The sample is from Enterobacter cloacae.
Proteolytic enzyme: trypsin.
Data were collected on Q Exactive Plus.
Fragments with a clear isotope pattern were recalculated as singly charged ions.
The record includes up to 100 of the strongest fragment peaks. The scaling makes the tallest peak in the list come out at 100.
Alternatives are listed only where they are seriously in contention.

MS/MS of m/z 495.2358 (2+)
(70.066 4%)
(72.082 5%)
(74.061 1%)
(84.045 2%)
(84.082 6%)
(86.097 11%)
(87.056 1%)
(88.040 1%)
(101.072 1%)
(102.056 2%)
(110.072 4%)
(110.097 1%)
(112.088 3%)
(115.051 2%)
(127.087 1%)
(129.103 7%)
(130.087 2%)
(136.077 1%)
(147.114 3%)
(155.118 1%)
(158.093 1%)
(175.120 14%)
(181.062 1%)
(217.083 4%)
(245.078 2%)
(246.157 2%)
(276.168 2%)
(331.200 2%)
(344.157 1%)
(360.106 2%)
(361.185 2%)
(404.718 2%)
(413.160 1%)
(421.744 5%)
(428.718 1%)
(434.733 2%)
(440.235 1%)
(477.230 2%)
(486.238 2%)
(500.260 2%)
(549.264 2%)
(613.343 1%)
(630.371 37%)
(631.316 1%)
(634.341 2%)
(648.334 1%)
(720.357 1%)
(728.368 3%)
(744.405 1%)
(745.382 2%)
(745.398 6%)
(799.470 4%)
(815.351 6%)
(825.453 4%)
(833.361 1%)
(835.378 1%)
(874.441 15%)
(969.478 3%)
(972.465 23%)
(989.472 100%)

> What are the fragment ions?
84.045: Imm-E-H2O; 86.097: Imm-L/I; 88.040: a1; 102.056: Imm-E; 112.088: Imm-R-NH3; 158.093: y1-NH3; 175.120: y1; 217.083: a2; 245.078: b2; 344.157: y3-NH3; 360.106: b3; 361.185: y3; 428.718: y7-H2O 2+; 500.260: y4-NH3; 613.343: y5-NH3; 630.371: y5; 728.368: y6-NH3; 745.398: y6; 815.351: b7; 874.441: y7; 989.472: prec

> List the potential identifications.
{"DEDLRADR": "99%"}

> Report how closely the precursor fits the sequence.
theoretical_mz=495.2360; error=-0.3 ppm.